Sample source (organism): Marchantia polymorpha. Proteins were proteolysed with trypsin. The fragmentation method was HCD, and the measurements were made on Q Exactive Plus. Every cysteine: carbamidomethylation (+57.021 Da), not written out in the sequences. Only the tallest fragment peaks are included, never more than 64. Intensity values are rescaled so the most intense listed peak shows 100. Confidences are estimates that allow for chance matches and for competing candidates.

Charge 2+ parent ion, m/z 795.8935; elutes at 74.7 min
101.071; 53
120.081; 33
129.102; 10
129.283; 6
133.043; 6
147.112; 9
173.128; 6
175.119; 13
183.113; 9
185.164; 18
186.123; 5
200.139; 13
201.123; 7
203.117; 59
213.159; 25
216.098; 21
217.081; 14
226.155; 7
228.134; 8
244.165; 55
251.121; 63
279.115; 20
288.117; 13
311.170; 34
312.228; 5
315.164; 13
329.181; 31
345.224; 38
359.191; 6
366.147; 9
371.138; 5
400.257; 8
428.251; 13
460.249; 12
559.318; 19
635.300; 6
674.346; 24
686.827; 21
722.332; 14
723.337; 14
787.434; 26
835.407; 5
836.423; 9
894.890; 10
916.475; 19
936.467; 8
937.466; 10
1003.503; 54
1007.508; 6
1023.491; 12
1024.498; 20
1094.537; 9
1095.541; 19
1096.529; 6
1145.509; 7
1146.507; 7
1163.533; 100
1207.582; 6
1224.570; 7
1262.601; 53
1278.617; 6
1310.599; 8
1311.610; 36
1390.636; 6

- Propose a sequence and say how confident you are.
  ISQVCSELDVDGLR, 0.99

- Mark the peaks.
  Imm-Q (101.071), Imm-C(cam) (133.043), a2 (173.128), y1 (175.119), b2-H2O (183.113), int QV-CO (200.139), b2 (201.123), int SQ (216.098), int SE (217.081), int QV (228.134), b3-H2O (311.170), int SQV (315.164), b3 (329.181), y3 (345.224), a4 (400.257), b4 (428.251), y4 (460.249), y5 (559.318), y6 (674.346), y12-H2O++ (686.827), y7 (787.434), y8 (916.475), y9 (1003.503), y10-NH3 (1146.507), y10 (1163.533), y11 (1262.601)
Another precursor seems to contribute: FMSEASTISFEDPK (2+), giving y1 (147.112), y2 (244.165), b2 (279.115), y3 (359.191), b3 (366.147), y5 (635.300), y6 (722.332), y8 (936.467), y9 (1023.491), y10 (1094.537)